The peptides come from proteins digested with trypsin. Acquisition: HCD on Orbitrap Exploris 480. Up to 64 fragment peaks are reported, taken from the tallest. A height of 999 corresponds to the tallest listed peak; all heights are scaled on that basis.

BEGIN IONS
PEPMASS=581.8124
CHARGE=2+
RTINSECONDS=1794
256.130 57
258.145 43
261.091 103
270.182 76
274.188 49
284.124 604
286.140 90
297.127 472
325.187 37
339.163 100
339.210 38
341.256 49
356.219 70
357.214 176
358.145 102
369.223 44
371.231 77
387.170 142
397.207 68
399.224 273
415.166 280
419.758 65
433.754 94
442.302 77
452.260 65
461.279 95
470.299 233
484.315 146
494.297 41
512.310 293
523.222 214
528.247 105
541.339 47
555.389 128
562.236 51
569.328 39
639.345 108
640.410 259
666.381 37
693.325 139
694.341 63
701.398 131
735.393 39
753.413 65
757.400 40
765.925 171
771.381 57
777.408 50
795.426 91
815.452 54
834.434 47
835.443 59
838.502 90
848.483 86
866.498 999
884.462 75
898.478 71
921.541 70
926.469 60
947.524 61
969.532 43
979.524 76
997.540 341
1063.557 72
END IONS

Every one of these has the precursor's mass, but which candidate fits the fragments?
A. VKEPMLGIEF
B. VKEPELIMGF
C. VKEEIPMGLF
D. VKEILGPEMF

It is D, VKEILGPEMF.

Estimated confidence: confident
Identified fragments: y2 = 297.13 | y4 = 523.22 | y6 = 693.33 | y9 = 1063.56 | b3 = 357.21 | b4 = 470.30 | b6 = 640.41 | b8 = 866.50 | b8 2+ = 433.75 | b9 = 997.54 | y5-H2O = 562.24 | b8-H2O = 848.48 | b9-H2O = 979.52 | a4 = 442.30 | a8 = 838.50 | int GPE = 284.12 | int EIL = 356.22 | int PEM = 358.15 | int KEI = 371.23 | int LGPE = 397.21 | int GPEM = 415.17 | int KEIL = 484.32